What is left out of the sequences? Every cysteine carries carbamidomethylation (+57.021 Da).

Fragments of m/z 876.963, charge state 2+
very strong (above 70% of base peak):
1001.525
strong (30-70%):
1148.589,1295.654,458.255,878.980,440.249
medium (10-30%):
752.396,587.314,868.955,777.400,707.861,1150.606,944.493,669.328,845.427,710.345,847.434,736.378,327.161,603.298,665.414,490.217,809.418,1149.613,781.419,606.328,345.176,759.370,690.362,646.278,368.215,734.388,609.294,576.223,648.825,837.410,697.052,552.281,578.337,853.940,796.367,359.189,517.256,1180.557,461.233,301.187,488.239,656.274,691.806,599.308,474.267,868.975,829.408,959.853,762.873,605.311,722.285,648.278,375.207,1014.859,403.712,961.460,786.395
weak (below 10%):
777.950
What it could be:
1. TVSGIFFGVELLEEGR: 99%
Modifications: none
Elemental formula: C80H125N19O25
Calculated mass: 1751.9094 Da
Share of listed intensity explained: 44%
Bonds covered: 8 of 15
Organism: Homo sapiens
Order not shown by the fragments: T1-G4, E10-L11, E13-R16
Peak assignments: 1001.525 is y9 | 1148.589 is y10 | 1295.654 is y11 | 458.255 is b5 | 440.249 is b5-H2O | 752.396 is b7 | 587.314 is b6-H2O | 1150.606 is b11 | 944.493 is y8 | 845.427 is y7 | 327.161 is b4-H2O | 603.298 is y5 | 490.217 is y4 | 809.418 is b8 | 781.419 is a8 | 345.176 is b4 | 734.388 is b7-H2O

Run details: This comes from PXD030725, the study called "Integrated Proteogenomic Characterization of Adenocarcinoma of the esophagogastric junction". Source organism: Homo sapiens. Proteomic and phosphoproteomic profiling of esophagogastric junction adenocarcinoma tumors and paired normal adjacent tissues from patients. The design supports tumor versus normal adjacent tissue comparisons and comparison of proteomic subtypes among tumors. The sample: material: esophagogastric junction tissue. The proteins were cleaved with trypsin. MS used: autoflex.